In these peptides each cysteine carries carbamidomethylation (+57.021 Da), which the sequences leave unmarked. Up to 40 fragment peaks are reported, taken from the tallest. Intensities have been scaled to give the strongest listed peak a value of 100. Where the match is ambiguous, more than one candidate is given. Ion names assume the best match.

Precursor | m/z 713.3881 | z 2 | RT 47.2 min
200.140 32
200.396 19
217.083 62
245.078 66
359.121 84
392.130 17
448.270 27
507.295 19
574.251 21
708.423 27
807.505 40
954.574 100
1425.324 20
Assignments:
448.270: y4
708.423: y6
807.505: y7
954.574: y8
245.078: b2
359.121: b3
217.083: a2
Candidates:
1. DENIFVFLLSTK (99%)
Calculated monoisotopic mass: 1424.7551 Da
Intensity explained: 76%
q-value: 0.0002
Neutral mass: 1424.762 Da
Order taken from the database: D1-E2, F7-L8, L9-K12

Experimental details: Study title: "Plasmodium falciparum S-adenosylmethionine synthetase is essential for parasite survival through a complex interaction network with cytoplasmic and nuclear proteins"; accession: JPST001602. Sample conditions: organism: Plasmodium falciparum; strain: NF54; extract: streptavidin pull-down of biotinylated proteins; method: nanoLC-MS/MS Orbitrap Exploris 480 DDA positive mode. Proteins were proteolysed with trypsin. Fragmentation = HCD.